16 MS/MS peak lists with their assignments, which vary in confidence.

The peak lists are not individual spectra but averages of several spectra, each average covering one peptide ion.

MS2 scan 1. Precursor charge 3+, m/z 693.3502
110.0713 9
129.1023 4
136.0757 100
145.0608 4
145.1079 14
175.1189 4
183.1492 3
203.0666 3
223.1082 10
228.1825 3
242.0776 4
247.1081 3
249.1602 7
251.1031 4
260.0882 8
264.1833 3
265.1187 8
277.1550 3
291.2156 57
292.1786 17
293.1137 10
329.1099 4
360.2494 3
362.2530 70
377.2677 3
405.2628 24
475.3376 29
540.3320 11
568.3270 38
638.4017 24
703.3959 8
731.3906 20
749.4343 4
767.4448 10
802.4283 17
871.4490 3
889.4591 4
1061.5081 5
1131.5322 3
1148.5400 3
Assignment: [iTRAQ4plex]-FIYYASGDSYEYLAK[iTRAQ4plex]
Conf.: 99%
Other contenders: none in contention
PTMs: an iTRAQ 4-plex tag on the N-terminus and an iTRAQ 4-plex tag on K15; Intensity explained: 94%
Fragment annotation:
110.0713 9 unknown
129.1023 4 unknown
136.0757 100 immonium Y
145.0608 4 SG internal
145.1079 14 whole tag
175.1189 4 unknown
183.1492 3 unknown
203.0666 3 DS internal
223.1082 10 SY-CO internal
228.1825 3 unknown
242.0776 4 SGD-H2O internal
247.1081 3 unknown
249.1602 7 IY-CO internal
251.1031 4 SY internal
260.0882 8 SGD internal
264.1833 3 a(1)
265.1187 8 YE-CO internal
277.1550 3 IY internal
291.2156 57 y(1)
292.1786 17 b(1)
293.1137 10 YE internal
329.1099 4 unknown
360.2494 3 unknown
362.2530 70 y(2)
377.2677 3 a(2)
405.2628 24 b(2)
475.3376 29 y(3)
540.3320 11 a(3)
568.3270 38 b(3)
638.4017 24 y(4)
703.3959 8 a(4)
731.3906 20 b(4)
749.4343 4 y(5)-H2O
767.4448 10 y(5)
802.4283 17 b(5)
871.4490 3 b(6)-H2O
889.4591 4 b(6)
1061.5081 5 b(8)
1131.5322 3 unknown
1148.5400 3 b(9)

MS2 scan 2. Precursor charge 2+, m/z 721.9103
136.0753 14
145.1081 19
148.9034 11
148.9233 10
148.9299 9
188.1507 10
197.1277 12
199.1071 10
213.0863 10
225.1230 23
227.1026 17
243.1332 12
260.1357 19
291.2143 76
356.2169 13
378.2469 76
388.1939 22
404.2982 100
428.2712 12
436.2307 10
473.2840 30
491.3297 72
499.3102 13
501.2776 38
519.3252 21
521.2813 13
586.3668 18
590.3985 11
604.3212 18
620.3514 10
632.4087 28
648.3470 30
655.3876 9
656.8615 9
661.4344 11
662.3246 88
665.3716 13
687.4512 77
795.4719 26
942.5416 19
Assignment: [iTRAQ4plex]-DQLFYLDK[iTRAQ4plex]L
Conf.: 99%
Other contenders: none in contention
PTMs: an iTRAQ 4-plex tag on the N-terminus and an iTRAQ 4-plex tag on K8; Intensity explained: 36%
Fragment annotation:
136.0753 14 immonium Y
145.1081 19 whole tag
148.9034 11 unknown
148.9233 10 unknown
148.9299 9 unknown
188.1507 10 unknown
197.1277 12 unknown
199.1071 10 unknown
213.0863 10 unknown
225.1230 23 unknown
227.1026 17 unknown
243.1332 12 unknown
260.1357 19 b(1)
291.2143 76 unknown
356.2169 13 unknown
378.2469 76 unknown
388.1939 22 b(2)
404.2982 100 y(2)
428.2712 12 unknown
436.2307 10 unknown
473.2840 30 a(3)
491.3297 72 unknown
499.3102 13 unknown
501.2776 38 b(3)
519.3252 21 y(3)
521.2813 13 unknown
586.3668 18 unknown
590.3985 11 unknown
604.3212 18 unknown
620.3514 10 a(4)
632.4087 28 y(4)
648.3470 30 b(4)
655.3876 9 unknown
656.8615 9 unknown
661.4344 11 unknown
662.3246 88 unknown
665.3716 13 unknown
687.4512 77 unknown
795.4719 26 y(5)
942.5416 19 y(6)

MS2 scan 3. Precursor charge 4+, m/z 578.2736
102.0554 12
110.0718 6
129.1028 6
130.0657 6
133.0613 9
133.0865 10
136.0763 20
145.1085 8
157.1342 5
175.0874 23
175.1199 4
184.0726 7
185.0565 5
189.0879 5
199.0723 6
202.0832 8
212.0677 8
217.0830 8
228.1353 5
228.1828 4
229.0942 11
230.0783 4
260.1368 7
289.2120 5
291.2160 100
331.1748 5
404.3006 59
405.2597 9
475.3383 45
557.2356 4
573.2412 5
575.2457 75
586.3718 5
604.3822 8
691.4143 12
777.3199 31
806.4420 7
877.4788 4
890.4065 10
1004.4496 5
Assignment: [iTRAQ4plex]-DAEDW[Oxidation]LNNNSNADSEALK[iTRAQ4plex]
Conf.: 99%
Other contenders: none in contention
PTMs: an iTRAQ 4-plex tag on the N-terminus, oxidation on W5 and an iTRAQ 4-plex tag on K18; Intensity explained: 78%
Fragment annotation:
102.0554 12 immonium E
110.0718 6 unknown
129.1028 6 unknown
130.0657 6 unknown
133.0613 9 unknown
133.0865 10 unknown
136.0763 20 unknown
145.1085 8 whole tag
157.1342 5 unknown
175.0874 23 unknown
175.1199 4 unknown
184.0726 7 NS-H2O internal
185.0565 5 unknown
189.0879 5 SE-CO internal
199.0723 6 SE-H2O internal
202.0832 8 NS internal
212.0677 8 unknown
217.0830 8 SE internal
228.1353 5 LN internal
228.1828 4 unknown
229.0942 11 NN internal
230.0783 4 unknown
260.1368 7 b(1)
289.2120 5 unknown
291.2160 100 y(1)
331.1748 5 b(2)
404.3006 59 y(2)
405.2597 9 unknown
475.3383 45 y(3)
557.2356 4 b(4)-H2O
573.2412 5 unknown
575.2457 75 b(4)
586.3718 5 y(4)-H2O
604.3822 8 y(4)
691.4143 12 y(5)
777.3199 31 b(5)
806.4420 7 y(6)
877.4788 4 y(7)
890.4065 10 b(6)
1004.4496 5 b(7)

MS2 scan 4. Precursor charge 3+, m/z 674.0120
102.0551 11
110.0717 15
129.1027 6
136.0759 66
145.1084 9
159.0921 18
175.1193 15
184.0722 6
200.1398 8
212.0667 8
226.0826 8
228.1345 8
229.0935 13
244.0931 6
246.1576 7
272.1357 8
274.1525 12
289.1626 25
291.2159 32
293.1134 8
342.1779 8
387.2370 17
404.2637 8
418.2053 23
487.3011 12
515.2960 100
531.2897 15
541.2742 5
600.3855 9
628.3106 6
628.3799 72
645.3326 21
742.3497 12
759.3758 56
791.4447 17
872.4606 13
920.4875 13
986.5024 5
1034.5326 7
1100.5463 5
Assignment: [iTRAQ4plex]-ELQIYENNLNNIENR
Conf.: 99%
Other contenders: none in contention
PTMs: an iTRAQ 4-plex tag on the N-terminus; Intensity explained: 86%
Fragment annotation:
102.0551 11 immonium E
110.0717 15 unknown
129.1027 6 unknown
136.0759 66 immonium Y
145.1084 9 whole tag
159.0921 18 unknown
175.1193 15 y(1)
184.0722 6 unknown
200.1398 8 NL-CO internal
212.0667 8 unknown
226.0826 8 EN-H2O internal
228.1345 8 NL internal
229.0935 13 NN internal
244.0931 6 EN internal
246.1576 7 a(1)
272.1357 8 y(2)-NH3
274.1525 12 b(1)
289.1626 25 y(2)
291.2159 32 unknown
293.1134 8 YE internal
342.1779 8 NNL internal
387.2370 17 b(2)
404.2637 8 unknown
418.2053 23 y(3)
487.3011 12 a(3)
515.2960 100 b(3)
531.2897 15 y(4)
541.2742 5 unknown
600.3855 9 a(4)
628.3106 6 y(5)-NH3
628.3799 72 b(4)
645.3326 21 y(5)
742.3497 12 y(6)-NH3
759.3758 56 y(6)
791.4447 17 b(5)
872.4606 13 y(7)
920.4875 13 b(6)
986.5024 5 y(8)
1034.5326 7 b(7)
1100.5463 5 y(9)

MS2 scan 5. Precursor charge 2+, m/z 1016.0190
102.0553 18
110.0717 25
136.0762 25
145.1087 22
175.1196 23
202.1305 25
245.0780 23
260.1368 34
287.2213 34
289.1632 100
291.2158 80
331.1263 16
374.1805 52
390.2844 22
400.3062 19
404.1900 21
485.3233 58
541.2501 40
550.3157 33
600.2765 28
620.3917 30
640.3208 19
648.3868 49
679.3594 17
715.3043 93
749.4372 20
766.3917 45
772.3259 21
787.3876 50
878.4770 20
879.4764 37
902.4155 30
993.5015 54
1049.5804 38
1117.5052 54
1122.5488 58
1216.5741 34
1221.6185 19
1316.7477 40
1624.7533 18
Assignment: [iTRAQ4plex]-DNPEDGPLGLLSEC[Carbamidomethyl]VK[iTRAQ4plex]
Conf.: 99%
Other contenders: none in contention
PTMs: an iTRAQ 4-plex tag on the N-terminus, carbamidomethylation on C14 and an iTRAQ 4-plex tag on K16; Intensity explained: 40%
Fragment annotation:
102.0553 18 immonium E
110.0717 25 unknown
136.0762 25 unknown
145.1087 22 whole tag
175.1196 23 unknown
202.1305 25 unknown
245.0780 23 unknown
260.1368 34 b(1)
287.2213 34 unknown
289.1632 100 unknown
291.2158 80 y(1)
331.1263 16 unknown
374.1805 52 b(2)
390.2844 22 y(2)
400.3062 19 unknown
404.1900 21 unknown
485.3233 58 unknown
541.2501 40 unknown
550.3157 33 y(3)
600.2765 28 b(4)
620.3917 30 unknown
640.3208 19 unknown
648.3868 49 unknown
679.3594 17 y(4)
715.3043 93 b(5)
749.4372 20 unknown
766.3917 45 y(5)
772.3259 21 b(6)
787.3876 50 unknown
878.4770 20 unknown
879.4764 37 y(6)
902.4155 30 unknown
993.5015 54 unknown
1049.5804 38 y(8)
1117.5052 54 unknown
1122.5488 58 unknown
1216.5741 34 unknown
1221.6185 19 unknown
1316.7477 40 y(11)
1624.7533 18 unknown

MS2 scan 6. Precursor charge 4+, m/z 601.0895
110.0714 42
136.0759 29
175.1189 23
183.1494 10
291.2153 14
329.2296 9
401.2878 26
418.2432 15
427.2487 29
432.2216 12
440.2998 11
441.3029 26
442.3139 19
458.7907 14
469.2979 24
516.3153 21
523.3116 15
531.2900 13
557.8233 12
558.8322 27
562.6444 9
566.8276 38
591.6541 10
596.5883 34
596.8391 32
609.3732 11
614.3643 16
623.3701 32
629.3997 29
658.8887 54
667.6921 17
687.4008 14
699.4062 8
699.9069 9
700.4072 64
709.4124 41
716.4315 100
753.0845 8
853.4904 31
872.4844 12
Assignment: [iTRAQ4plex]-ASEVLK[iTRAQ4plex]ESLATMHSLDIIR
Conf.: 99%
Other contenders: none in contention
PTMs: an iTRAQ 4-plex tag on the N-terminus and an iTRAQ 4-plex tag on K6; Intensity explained: 70%
Fragment annotation:
110.0714 42 immonium H
136.0759 29 unknown
175.1189 23 y(1)
183.1494 10 unknown
291.2153 14 unknown
329.2296 9 unknown
401.2878 26 y(3)
418.2432 15 y(7)-H2O 2+
427.2487 29 y(7) 2+
432.2216 12 b(3)
440.2998 11 unknown
441.3029 26 unknown
442.3139 19 unknown
458.7907 14 b(6) 2+
469.2979 24 unknown
516.3153 21 y(4)
523.3116 15 b(7) 2+
531.2900 13 b(4)
557.8233 12 b(8)-H2O 2+
558.8322 27 unknown
562.6444 9 b(13) 3+
566.8276 38 b(8) 2+
591.6541 10 b(14) 3+
596.5883 34 prec-H2O 4+
596.8391 32 prec-NH3 4+
609.3732 11 unknown
614.3643 16 b(9)-H2O 2+
623.3701 32 b(9) 2+
629.3997 29 y(5)
658.8887 54 b(10) 2+
667.6921 17 b(16) 3+
687.4008 14 unknown
699.4062 8 y(6)-NH3
699.9069 9 unknown
700.4072 64 unknown
709.4124 41 b(11) 2+
716.4315 100 y(6)
753.0845 8 unknown
853.4904 31 y(7)
872.4844 12 unknown

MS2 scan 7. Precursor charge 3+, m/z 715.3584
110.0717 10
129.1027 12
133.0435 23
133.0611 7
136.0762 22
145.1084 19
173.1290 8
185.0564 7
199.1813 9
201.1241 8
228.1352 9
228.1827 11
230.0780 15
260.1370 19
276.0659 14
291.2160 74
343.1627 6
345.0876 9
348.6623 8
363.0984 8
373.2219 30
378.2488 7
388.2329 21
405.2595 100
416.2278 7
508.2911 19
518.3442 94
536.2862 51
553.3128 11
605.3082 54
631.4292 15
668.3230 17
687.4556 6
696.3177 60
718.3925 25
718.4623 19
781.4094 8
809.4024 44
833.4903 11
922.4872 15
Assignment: [iTRAQ4plex]-DLYC[Carbamidomethyl]LINDC[Carbamidomethyl]DSIINK[iTRAQ4plex]
Conf.: 99%
Other contenders: none in contention
PTMs: an iTRAQ 4-plex tag on the N-terminus, carbamidomethylation on C4, carbamidomethylation on C9 and an iTRAQ 4-plex tag on K15; Intensity explained: 81%
Fragment annotation:
110.0717 10 unknown
129.1027 12 unknown
133.0435 23 immonium C(cam)
133.0611 7 unknown
136.0762 22 immonium Y
145.1084 19 whole tag
173.1290 8 SI-CO internal
185.0564 7 unknown
199.1813 9 unknown
201.1241 8 SI internal
228.1352 9 IN internal
228.1827 11 unknown
230.0780 15 ND internal
260.1370 19 b(1)
276.0659 14 DC[Carbamidomethyl] internal
291.2160 74 y(1)
343.1627 6 IND internal
345.0876 9 C[Carbamidomethyl]DS-H2O internal
348.6623 8 unknown
363.0984 8 C[Carbamidomethyl]DS internal
373.2219 30 b(2)
378.2488 7 unknown
388.2329 21 y(2)-NH3
405.2595 100 y(2)
416.2278 7 unknown
508.2911 19 a(3)
518.3442 94 y(3)
536.2862 51 b(3)
553.3128 11 unknown
605.3082 54 unknown
631.4292 15 y(4)
668.3230 17 a(4)
687.4556 6 unknown
696.3177 60 b(4)
718.3925 25 unknown
718.4623 19 y(5)
781.4094 8 a(5)
809.4024 44 b(5)
833.4903 11 y(6)
922.4872 15 b(6)

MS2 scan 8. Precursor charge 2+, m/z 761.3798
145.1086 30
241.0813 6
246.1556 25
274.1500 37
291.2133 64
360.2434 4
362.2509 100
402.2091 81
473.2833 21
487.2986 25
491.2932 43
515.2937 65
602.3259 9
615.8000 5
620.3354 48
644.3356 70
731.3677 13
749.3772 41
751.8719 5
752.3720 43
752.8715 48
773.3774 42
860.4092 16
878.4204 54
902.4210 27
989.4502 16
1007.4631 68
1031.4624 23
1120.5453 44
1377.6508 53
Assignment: [iTRAQ4plex]-EQLEEEEEAK[iTRAQ4plex]
Conf.: 99%
Other contenders: none in contention
PTMs: an iTRAQ 4-plex tag on the N-terminus and an iTRAQ 4-plex tag on K10; Intensity explained: 94%
Fragment annotation:
145.1086 30 whole tag
241.0813 6 unknown
246.1556 25 a(1)
274.1500 37 b(1)
291.2133 64 y(1)
360.2434 4 unknown
362.2509 100 y(2)
402.2091 81 b(2)
473.2833 21 y(3)-H2O
487.2986 25 a(3)
491.2932 43 y(3)
515.2937 65 b(3)
602.3259 9 y(4)-H2O
615.8000 5 y(9)-H2O 2+
620.3354 48 y(4)
644.3356 70 b(4)
731.3677 13 y(5)-H2O
749.3772 41 y(5)
751.8719 5 unknown
752.3720 43 prec-H2O 2+
752.8715 48 prec-NH3 2+
773.3774 42 b(5)
860.4092 16 y(6)-H2O
878.4204 54 y(6)
902.4210 27 b(6)
989.4502 16 y(7)-H2O
1007.4631 68 y(7)
1031.4624 23 b(7)
1120.5453 44 y(8)
1377.6508 53 unknown

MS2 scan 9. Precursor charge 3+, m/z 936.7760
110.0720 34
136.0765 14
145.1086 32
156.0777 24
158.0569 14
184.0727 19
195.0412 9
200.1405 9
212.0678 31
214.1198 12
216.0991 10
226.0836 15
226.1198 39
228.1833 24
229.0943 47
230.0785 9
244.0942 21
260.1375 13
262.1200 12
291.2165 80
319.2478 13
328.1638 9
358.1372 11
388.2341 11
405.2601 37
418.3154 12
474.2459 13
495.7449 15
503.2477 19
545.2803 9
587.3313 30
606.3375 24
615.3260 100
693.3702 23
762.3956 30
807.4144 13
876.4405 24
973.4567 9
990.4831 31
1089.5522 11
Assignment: [iTRAQ4plex]-DQNIFNNVVNNENNNNNSSNNK[iTRAQ4plex]
Conf.: 99%
Other contenders: none in contention
PTMs: an iTRAQ 4-plex tag on the N-terminus and an iTRAQ 4-plex tag on K22; Intensity explained: 68%
Fragment annotation:
110.0720 34 unknown
136.0765 14 unknown
145.1086 32 whole tag
156.0777 24 unknown
158.0569 14 unknown
184.0727 19 unknown
195.0412 9 unknown
200.1405 9 unknown
212.0678 31 unknown
214.1198 12 NV internal
216.0991 10 NE-CO internal
226.0836 15 NE-H2O internal
226.1198 39 unknown
228.1833 24 unknown
229.0943 47 NN internal
230.0785 9 unknown
244.0942 21 NE internal
260.1375 13 b(1)
262.1200 12 FN internal
291.2165 80 y(1)
319.2478 13 unknown
328.1638 9 NNV internal
358.1372 11 NNE internal
388.2341 11 y(2)-NH3
405.2601 37 y(2)
418.3154 12 unknown
474.2459 13 a(3)
495.7449 15 unknown
503.2477 19 unknown
545.2803 9 unknown
587.3313 30 a(4)
606.3375 24 y(4)
615.3260 100 b(4)
693.3702 23 y(5)
762.3956 30 b(5)
807.4144 13 y(6)
876.4405 24 b(6)
973.4567 9 b(7)-NH3
990.4831 31 b(7)
1089.5522 11 b(8)

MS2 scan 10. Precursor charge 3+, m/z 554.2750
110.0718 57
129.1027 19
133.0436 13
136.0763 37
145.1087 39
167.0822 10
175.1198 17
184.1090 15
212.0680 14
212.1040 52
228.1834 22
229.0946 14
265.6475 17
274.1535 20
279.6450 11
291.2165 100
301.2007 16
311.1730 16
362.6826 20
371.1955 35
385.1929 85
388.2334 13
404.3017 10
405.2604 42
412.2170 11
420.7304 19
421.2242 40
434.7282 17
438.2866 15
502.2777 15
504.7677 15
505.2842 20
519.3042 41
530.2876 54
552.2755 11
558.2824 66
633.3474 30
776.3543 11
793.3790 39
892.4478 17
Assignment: [iTRAQ4plex]-EFHPNVC[Carbamidomethyl]NNNK[iTRAQ4plex]
Conf.: 99%
Other contenders: none in contention
PTMs: an iTRAQ 4-plex tag on the N-terminus, carbamidomethylation on C7 and an iTRAQ 4-plex tag on K11; Intensity explained: 73%
Fragment annotation:
110.0718 57 immonium H
129.1027 19 unknown
133.0436 13 immonium C(cam)
136.0763 37 unknown
145.1087 39 whole tag
167.0822 10 unknown
175.1198 17 unknown
184.1090 15 PN-CO internal
212.0680 14 unknown
212.1040 52 PN internal
228.1834 22 unknown
229.0946 14 NN internal
265.6475 17 unknown
274.1535 20 b(1)
279.6450 11 b(3) 2+
291.2165 100 y(1)
301.2007 16 unknown
311.1730 16 PNV internal
362.6826 20 unknown
371.1955 35 unknown
385.1929 85 b(5) 2+
388.2334 13 y(2)-NH3
404.3017 10 unknown
405.2604 42 y(2)
412.2170 11 unknown
420.7304 19 unknown
421.2242 40 b(2)
434.7282 17 b(6) 2+
438.2866 15 unknown
502.2777 15 y(3)-NH3
504.7677 15 unknown
505.2842 20 unknown
519.3042 41 y(3)
530.2876 54 a(3)
552.2755 11 y(8) 2+
558.2824 66 b(3)
633.3474 30 y(4)
776.3543 11 y(5)-NH3
793.3790 39 y(5)
892.4478 17 y(6)

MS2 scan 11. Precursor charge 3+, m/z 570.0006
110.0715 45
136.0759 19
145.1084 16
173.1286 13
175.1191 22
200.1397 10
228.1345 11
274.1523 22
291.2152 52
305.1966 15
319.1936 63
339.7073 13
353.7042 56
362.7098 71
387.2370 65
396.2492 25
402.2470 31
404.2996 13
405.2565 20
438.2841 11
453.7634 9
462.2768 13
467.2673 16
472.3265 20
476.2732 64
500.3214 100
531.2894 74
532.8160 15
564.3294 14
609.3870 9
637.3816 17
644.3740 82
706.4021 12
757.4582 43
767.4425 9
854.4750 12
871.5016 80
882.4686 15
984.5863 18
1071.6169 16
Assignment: [iTRAQ4plex]-EIIHSLNLIENIR
Conf.: 99%
Other contenders: none in contention
PTMs: an iTRAQ 4-plex tag on the N-terminus; Intensity explained: 82%
Fragment annotation:
110.0715 45 immonium H
136.0759 19 unknown
145.1084 16 whole tag
173.1286 13 unknown
175.1191 22 y(1)
200.1397 10 LN-CO internal
228.1345 11 LN internal
274.1523 22 b(1)
291.2152 52 unknown
305.1966 15 unknown
319.1936 63 b(4) 2+
339.7073 13 unknown
353.7042 56 b(5)-H2O 2+
362.7098 71 b(5) 2+
387.2370 65 b(2)
396.2492 25 unknown
402.2470 31 y(3)
404.2996 13 unknown
405.2565 20 unknown
438.2841 11 unknown
453.7634 9 unknown
462.2768 13 unknown
467.2673 16 b(7)-H2O 2+
472.3265 20 a(3)
476.2732 64 b(7) 2+
500.3214 100 b(3)
531.2894 74 y(4)
532.8160 15 b(8) 2+
564.3294 14 prec-NH3 3+
609.3870 9 a(4)
637.3816 17 b(4)
644.3740 82 y(5)
706.4021 12 b(5)-H2O
757.4582 43 y(6)
767.4425 9 b(12) 2+
854.4750 12 y(7)-NH3
871.5016 80 y(7)
882.4686 15 unknown
984.5863 18 y(8)
1071.6169 16 y(9)

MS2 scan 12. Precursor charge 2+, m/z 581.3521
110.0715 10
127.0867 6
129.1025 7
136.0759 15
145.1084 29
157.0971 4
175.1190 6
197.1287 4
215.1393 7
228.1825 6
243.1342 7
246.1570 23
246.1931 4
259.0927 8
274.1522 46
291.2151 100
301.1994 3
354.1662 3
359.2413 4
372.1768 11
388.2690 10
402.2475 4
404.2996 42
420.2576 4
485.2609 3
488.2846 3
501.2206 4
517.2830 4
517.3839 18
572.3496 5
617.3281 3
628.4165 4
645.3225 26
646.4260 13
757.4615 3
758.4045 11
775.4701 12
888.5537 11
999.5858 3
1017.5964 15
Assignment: [iTRAQ4plex]-EIEELIK[iTRAQ4plex]
Conf.: 99%
Other contenders: none in contention
PTMs: an iTRAQ 4-plex tag on the N-terminus and an iTRAQ 4-plex tag on K7; Intensity explained: 78%
Fragment annotation:
110.0715 10 unknown
127.0867 6 unknown
129.1025 7 unknown
136.0759 15 unknown
145.1084 29 whole tag
157.0971 4 unknown
175.1190 6 unknown
197.1287 4 unknown
215.1393 7 IE-CO internal
228.1825 6 unknown
243.1342 7 IE internal
246.1570 23 a(1)
246.1931 4 unknown
259.0927 8 EE internal
274.1522 46 b(1)
291.2151 100 y(1)
301.1994 3 unknown
354.1662 3 IEE-H2O internal
359.2413 4 a(2)
372.1768 11 IEE internal
388.2690 10 unknown
402.2475 4 unknown
404.2996 42 y(2)
420.2576 4 unknown
485.2609 3 IEEL internal
488.2846 3 a(3)
501.2206 4 unknown
517.2830 4 unknown
517.3839 18 y(3)
572.3496 5 prec-H2O 2+
617.3281 3 a(4)
628.4165 4 y(4)-H2O
645.3225 26 b(4)
646.4260 13 y(4)
757.4615 3 y(5)-H2O
758.4045 11 b(5)
775.4701 12 y(5)
888.5537 11 y(6)
999.5858 3 unknown
1017.5964 15 unknown

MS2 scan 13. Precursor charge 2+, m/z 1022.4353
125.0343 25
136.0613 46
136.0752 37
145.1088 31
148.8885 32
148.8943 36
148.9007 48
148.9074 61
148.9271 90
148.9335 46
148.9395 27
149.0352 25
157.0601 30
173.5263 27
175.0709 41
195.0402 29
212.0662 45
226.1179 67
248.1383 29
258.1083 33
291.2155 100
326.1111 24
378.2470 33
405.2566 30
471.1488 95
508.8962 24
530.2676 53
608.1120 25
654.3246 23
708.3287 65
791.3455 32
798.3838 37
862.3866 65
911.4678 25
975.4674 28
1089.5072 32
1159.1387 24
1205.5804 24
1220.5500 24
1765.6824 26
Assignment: [iTRAQ4plex]-EQQM[Oxidation]NALNMPQQPTS[Phospho]S
Conf.: 50%
Other contenders: [iTRAQ4plex]-EQQM[Oxidation]NALNMPQQPTSS[Phospho] (confidence 30%); [iTRAQ4plex]-EQQM[Oxidation]NALNMPQQPT[Phospho]SS (confidence 20%)
Fragment annotation (best match):
125.0343 25 unknown
136.0613 46 unknown
136.0752 37 unknown
145.1088 31 whole tag
148.8885 32 unknown
148.8943 36 unknown
148.9007 48 unknown
148.9074 61 unknown
148.9271 90 unknown
148.9335 46 unknown
148.9395 27 unknown
149.0352 25 unknown
157.0601 30 unknown
173.5263 27 unknown
175.0709 41 y(2)-H3PO4
195.0402 29 unknown
212.0662 45 unknown
226.1179 67 unknown
248.1383 29 unknown
258.1083 33 unknown
291.2155 100 unknown
326.1111 24 unknown
378.2470 33 unknown
405.2566 30 unknown
471.1488 95 y(4)
508.8962 24 unknown
530.2676 53 b(3)
608.1120 25 unknown
654.3246 23 unknown
708.3287 65 unknown
791.3455 32 b(5)
798.3838 37 b(6)-CH4SO
862.3866 65 b(6)
911.4678 25 b(7)-CH4SO
975.4674 28 b(7)
1089.5072 32 b(8)
1159.1387 24 unknown
1205.5804 24 unknown
1220.5500 24 b(9)
1765.6824 26 unknown

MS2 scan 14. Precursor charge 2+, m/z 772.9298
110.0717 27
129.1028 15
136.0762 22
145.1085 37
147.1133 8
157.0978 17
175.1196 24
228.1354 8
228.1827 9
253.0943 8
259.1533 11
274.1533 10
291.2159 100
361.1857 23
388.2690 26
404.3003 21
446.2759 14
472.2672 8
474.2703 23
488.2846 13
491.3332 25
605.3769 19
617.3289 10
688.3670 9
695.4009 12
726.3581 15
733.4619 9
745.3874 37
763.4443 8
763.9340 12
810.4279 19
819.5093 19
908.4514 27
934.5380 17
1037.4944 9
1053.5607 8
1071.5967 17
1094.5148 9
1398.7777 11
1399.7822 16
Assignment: [iTRAQ4plex]-ESIHDTINSLK[iTRAQ4plex]
Conf.: 99%
Other contenders: none in contention
PTMs: an iTRAQ 4-plex tag on the N-terminus and an iTRAQ 4-plex tag on K11; Intensity explained: 54%
Fragment annotation:
110.0717 27 immonium H
129.1028 15 unknown
136.0762 22 unknown
145.1085 37 whole tag
147.1133 8 unknown
157.0978 17 unknown
175.1196 24 unknown
228.1354 8 IN internal
228.1827 9 unknown
253.0943 8 HD internal
259.1533 11 unknown
274.1533 10 b(1)
291.2159 100 y(1)
361.1857 23 b(2)
388.2690 26 unknown
404.3003 21 y(2)
446.2759 14 a(3)
472.2672 8 unknown
474.2703 23 b(3)
488.2846 13 unknown
491.3332 25 y(3)
605.3769 19 y(4)
617.3289 10 unknown
688.3670 9 unknown
695.4009 12 unknown
726.3581 15 b(5)
733.4619 9 unknown
745.3874 37 unknown
763.4443 8 unknown
763.9340 12 prec-H2O 2+
810.4279 19 unknown
819.5093 19 y(6)
908.4514 27 unknown
934.5380 17 y(7)
1037.4944 9 unknown
1053.5607 8 unknown
1071.5967 17 y(8)
1094.5148 9 unknown
1398.7777 11 unknown
1399.7822 16 unknown

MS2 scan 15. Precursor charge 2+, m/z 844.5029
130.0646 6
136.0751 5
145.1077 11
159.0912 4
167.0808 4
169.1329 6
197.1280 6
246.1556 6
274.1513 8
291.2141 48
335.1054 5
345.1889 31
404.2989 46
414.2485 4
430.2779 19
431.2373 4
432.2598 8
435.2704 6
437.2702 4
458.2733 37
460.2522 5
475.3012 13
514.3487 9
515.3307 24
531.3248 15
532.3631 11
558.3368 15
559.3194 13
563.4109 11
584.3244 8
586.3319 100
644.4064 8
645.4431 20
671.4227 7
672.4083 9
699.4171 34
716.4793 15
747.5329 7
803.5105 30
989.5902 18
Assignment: [iTRAQ4plex]-EALQLWSALQLK[iTRAQ4plex]
Conf.: 99%
Other contenders: none in contention
PTMs: an iTRAQ 4-plex tag on the N-terminus and an iTRAQ 4-plex tag on K12; Intensity explained: 78%
Fragment annotation:
130.0646 6 unknown
136.0751 5 unknown
145.1077 11 whole tag
159.0912 4 immonium W
167.0808 4 unknown
169.1329 6 unknown
197.1280 6 unknown
246.1556 6 a(1)
274.1513 8 b(1)
291.2141 48 y(1)
335.1054 5 unknown
345.1889 31 b(2)
404.2989 46 y(2)
414.2485 4 unknown
430.2779 19 a(3)
431.2373 4 unknown
432.2598 8 unknown
435.2704 6 unknown
437.2702 4 unknown
458.2733 37 b(3)
460.2522 5 unknown
475.3012 13 unknown
514.3487 9 y(3)-H2O
515.3307 24 y(3)-NH3
531.3248 15 unknown
532.3631 11 y(3)
558.3368 15 a(4)
559.3194 13 unknown
563.4109 11 unknown
584.3244 8 unknown
586.3319 100 b(4)
644.4064 8 unknown
645.4431 20 y(4)
671.4227 7 a(5)
672.4083 9 y(10) 2+
699.4171 34 b(5)
716.4793 15 y(5)
747.5329 7 unknown
803.5105 30 y(6)
989.5902 18 y(7)

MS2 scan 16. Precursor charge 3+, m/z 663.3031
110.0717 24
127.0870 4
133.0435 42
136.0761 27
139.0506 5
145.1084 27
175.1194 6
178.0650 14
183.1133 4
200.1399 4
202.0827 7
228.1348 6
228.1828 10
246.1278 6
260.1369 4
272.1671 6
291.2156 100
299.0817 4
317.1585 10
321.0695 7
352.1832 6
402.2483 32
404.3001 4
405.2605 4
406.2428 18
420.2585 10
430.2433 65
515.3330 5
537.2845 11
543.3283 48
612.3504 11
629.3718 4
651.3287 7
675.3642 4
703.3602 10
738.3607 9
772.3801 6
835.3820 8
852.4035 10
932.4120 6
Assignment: [iTRAQ4plex]-DGIIC[Carbamidomethyl]C[Carbamidomethyl]C[Carbamidomethyl]INSNMDK[iTRAQ4plex]
Conf.: 99%
Other contenders: none in contention
PTMs: an iTRAQ 4-plex tag on the N-terminus, carbamidomethylation on C5, carbamidomethylation on C6, carbamidomethylation on C7 and an iTRAQ 4-plex tag on K14; Intensity explained: 73%
Fragment annotation:
110.0717 24 unknown
127.0870 4 unknown
133.0435 42 immonium C(cam)
136.0761 27 unknown
139.0506 5 unknown
145.1084 27 whole tag
175.1194 6 unknown
178.0650 14 unknown
183.1133 4 unknown
200.1399 4 IN-CO internal
202.0827 7 NS internal
228.1348 6 IN internal
228.1828 10 unknown
246.1278 6 unknown
260.1369 4 b(1)
272.1671 6 unknown
291.2156 100 y(1)
299.0817 4 unknown
317.1585 10 b(2)
321.0695 7 C[Carbamidomethyl]C[Carbamidomethyl] internal
352.1832 6 unknown
402.2483 32 a(3)
404.3001 4 unknown
405.2605 4 unknown
406.2428 18 y(2)
420.2585 10 unknown
430.2433 65 b(3)
515.3330 5 a(4)
537.2845 11 y(3)
543.3283 48 b(4)
612.3504 11 unknown
629.3718 4 unknown
651.3287 7 y(4)
675.3642 4 a(5)
703.3602 10 b(5)
738.3607 9 y(5)
772.3801 6 unknown
835.3820 8 y(6)-NH3
852.4035 10 y(6)
932.4120 6 unknown

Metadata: Species sampled: Plasmodium falciparum. Frag. method: HCD.